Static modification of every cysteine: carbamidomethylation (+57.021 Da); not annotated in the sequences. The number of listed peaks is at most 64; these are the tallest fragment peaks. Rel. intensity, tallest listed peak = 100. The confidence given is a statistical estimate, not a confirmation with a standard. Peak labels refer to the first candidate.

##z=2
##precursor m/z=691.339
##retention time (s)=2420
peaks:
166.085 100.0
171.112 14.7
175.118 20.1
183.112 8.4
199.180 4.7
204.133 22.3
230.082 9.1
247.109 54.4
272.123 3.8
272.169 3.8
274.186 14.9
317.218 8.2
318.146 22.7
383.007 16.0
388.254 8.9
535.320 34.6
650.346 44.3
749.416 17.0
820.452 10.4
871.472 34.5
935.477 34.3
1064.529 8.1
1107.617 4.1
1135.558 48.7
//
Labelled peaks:
m/z 171.112: int. AV
m/z 183.112: b2-CH4SO
m/z 204.133: y2
m/z 247.109: b2
m/z 317.218: y3
m/z 318.146: b3
m/z 388.254: y4
m/z 535.320: y5
m/z 650.346: y6
m/z 749.416: y7
m/z 820.452: y8
m/z 935.477: y9
m/z 1064.529: y10
m/z 1135.558: y11
Likeliest peptide: VM[+15.9949]AEDAVDFALGK (0.99)
Mods: oxidation on M2
Formula: C60H96N14O21S
Intensity explained: 61%
Backbone bonds with an ion: 10 of 12
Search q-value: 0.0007
Measured neutral mass: 1380.663 Da

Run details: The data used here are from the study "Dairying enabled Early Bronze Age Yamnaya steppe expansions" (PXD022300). Proteins were subjected to digestion with trypsin. The spectra were recorded on Q Exactive HF.